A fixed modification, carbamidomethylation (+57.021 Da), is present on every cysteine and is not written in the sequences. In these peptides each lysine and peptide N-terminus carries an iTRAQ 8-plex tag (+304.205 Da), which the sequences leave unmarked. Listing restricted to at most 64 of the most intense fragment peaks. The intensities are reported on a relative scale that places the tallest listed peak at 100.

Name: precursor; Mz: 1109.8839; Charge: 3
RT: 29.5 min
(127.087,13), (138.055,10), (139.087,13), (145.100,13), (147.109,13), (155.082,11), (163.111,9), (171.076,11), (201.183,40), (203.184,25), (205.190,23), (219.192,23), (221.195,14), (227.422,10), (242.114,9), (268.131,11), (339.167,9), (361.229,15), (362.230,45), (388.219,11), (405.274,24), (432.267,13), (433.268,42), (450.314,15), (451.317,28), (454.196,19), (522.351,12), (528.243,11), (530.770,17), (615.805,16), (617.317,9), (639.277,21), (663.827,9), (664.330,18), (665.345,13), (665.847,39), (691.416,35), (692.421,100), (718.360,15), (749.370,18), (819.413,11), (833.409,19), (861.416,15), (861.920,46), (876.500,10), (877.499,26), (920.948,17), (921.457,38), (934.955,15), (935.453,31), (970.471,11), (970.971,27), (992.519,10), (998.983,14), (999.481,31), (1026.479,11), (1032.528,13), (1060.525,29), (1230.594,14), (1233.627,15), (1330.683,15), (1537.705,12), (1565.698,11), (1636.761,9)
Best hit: GAP[+15.9949]GDRGEP[+15.9949]GPP[+15.9949]GPAGFAGPP[+15.9949]GADGQP[+15.9949]GAK
Certainty: 70%
Observed mass: 3326.630 Da
Fragment annotation: 127.09 (internal-GP-CO), 155.08 (internal-GP), 171.08 (internal-P[+15.9949]G), 242.11 (internal-QP[+15.9949]), 339.17 (internal-P[+15.9949]GPA), 362.23 (b1), 405.27 (a2), 433.27 (b2), 451.32 (y1), 522.35 (y2), 530.77 (b8 2+), 615.81 (b10 2+), 617.32 (y10 2+), 664.33 (b11 2+), 665.85 (y11 2+), 692.42 (y4), 718.36 (b5), 749.37 (b13 2+), 833.41 (b15 2+), 861.92 (b16 2+), 877.50 (y6), 935.45 (b17 2+), 970.97 (b18 2+), 992.52 (y7), 999.48 (b19 2+), 1032.53 (a8), 1060.53 (b8), 1230.59 (b10), 1233.63 (y10), 1330.68 (y11)

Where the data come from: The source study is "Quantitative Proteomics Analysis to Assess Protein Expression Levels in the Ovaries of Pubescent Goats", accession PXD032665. Sample source (organism): Capra hircus. Conditions of this sample: strain: Anhui white goat; material: ovary; itraq mix: prepubertal and pubertal ovaries. The sample was digested using trypsin. The instrument used was Q Exactive HF.